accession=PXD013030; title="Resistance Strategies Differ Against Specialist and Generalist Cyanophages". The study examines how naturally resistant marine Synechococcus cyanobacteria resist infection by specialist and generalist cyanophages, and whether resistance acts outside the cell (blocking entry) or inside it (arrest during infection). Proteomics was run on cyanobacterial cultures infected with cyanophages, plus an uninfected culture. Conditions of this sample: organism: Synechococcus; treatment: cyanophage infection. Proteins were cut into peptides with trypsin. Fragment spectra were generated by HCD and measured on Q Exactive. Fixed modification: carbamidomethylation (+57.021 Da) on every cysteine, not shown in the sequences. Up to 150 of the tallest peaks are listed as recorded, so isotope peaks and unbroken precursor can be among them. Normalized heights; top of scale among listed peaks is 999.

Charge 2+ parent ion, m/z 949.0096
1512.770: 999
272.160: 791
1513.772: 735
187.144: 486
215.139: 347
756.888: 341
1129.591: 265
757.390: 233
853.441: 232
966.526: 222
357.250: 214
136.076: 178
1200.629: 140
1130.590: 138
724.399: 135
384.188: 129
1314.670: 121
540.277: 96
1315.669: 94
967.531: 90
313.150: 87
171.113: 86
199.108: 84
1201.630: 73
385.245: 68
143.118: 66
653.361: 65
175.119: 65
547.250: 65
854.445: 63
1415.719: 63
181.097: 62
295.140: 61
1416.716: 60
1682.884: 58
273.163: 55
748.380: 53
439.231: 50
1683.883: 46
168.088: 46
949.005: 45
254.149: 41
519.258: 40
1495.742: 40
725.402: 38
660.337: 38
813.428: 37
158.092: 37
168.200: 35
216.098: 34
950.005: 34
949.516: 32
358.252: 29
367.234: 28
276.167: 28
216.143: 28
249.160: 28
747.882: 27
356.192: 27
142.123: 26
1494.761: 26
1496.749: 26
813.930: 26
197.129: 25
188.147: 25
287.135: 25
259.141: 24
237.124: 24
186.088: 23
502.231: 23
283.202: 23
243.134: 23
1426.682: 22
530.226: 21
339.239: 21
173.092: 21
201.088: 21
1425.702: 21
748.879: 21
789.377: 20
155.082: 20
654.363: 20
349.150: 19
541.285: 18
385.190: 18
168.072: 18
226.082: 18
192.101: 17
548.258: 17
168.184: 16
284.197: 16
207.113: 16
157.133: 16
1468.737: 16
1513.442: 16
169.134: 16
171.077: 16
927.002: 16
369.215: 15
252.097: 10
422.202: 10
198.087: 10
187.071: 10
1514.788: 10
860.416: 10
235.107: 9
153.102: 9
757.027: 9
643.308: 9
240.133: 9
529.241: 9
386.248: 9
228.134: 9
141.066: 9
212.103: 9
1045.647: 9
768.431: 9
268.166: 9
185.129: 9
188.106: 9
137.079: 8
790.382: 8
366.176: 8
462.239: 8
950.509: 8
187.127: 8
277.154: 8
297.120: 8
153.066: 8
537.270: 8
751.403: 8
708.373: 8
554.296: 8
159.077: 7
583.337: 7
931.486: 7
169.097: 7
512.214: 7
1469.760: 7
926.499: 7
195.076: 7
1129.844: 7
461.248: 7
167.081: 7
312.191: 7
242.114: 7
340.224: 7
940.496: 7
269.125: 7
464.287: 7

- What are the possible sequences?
  TLGLPTNAYIEALTYTR, 99%

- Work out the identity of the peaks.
  136.076 immonium Y, 137.079 immonium Y iso1, 143.118 LG-CO internal, 157.133 AL-CO internal, 158.092 y1-NH3, 171.113 LG internal, 173.092 EA-CO internal, 175.119 y1, 181.097 PT-H2O internal, 185.129 AL internal, 186.088 NA internal, 187.144 a2, 188.147 a2 iso1, 197.129 b2-H2O, 198.087 TN-H2O internal, 199.108 PT internal, 201.088 EA internal, 207.113 AY-CO internal, 215.139 b2, 216.098 TN internal, 216.143 b2 iso1, 235.107 AY internal, 243.134 IE internal, 249.160 YI-CO internal, 254.149 b3-H2O, 259.141 y2-NH3, 268.166 GLP internal, 269.125 TNA-H2O internal, 272.160 b3, 273.163 b3 iso1, 276.167 y2, 277.154 YI internal, 284.197 LGL internal, 287.135 TNA internal, 295.140 PTN-H2O internal, 312.191 LPT internal, 313.150 PTN internal, 349.150 NAY internal, 357.250 a4, 358.252 a4 iso1, 367.234 b4-H2O, 369.215 GLPT internal, 384.188 PTNA internal, 385.190 PTNA internal iso1, 385.245 b4, 386.248 b4 iso1, 422.202 y3-NH3, 439.231 y3, 464.287 b5-H2O, 540.277 y4, 541.285 y4 iso1, 547.250 PTNAY internal, 548.258 PTNAY internal iso1, 653.361 y5, 654.363 y5 iso1, 660.337 PTNAYI internal, 724.399 y6, 725.402 y6 iso1, 747.882 y13-H2O(2+), 748.380 y13-NH3(2+), 748.879 y13-NH3(2+) iso1, 751.403 b8-NH3, 756.888 y13(2+), 757.390 y13(2+) iso1, 768.431 b8, 813.428 y14(2+), 813.930 y14(2+) iso1, 853.441 y7, 854.445 y7 iso1, 931.486 b9, 940.496 parent-NH3(2+), 949.005 parent(2+), 966.526 y8, 967.531 y8 iso1, 1129.591 y9, 1130.590 y9 iso1, 1200.629 y10, 1201.630 y10 iso1, 1314.670 y11, 1315.669 y11 iso1, 1415.719 y12, 1416.716 y12 iso1, 1494.761 y13-H2O, 1495.742 y13-NH3, 1496.749 y13-NH3 iso1, 1512.770 y13, 1513.772 y13 iso1, 1682.884 y15, 1683.883 y15 iso1

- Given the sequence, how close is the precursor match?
  The theoretical m/z is 949.0069, which gives an error of +2.8 ppm.

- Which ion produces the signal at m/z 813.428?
  m/z 813.428 is y14(2+): the last 14 residues (LPTNAYIEALTYTR), charge 2+.

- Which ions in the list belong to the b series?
  b2, b3, b4, b8 and b9.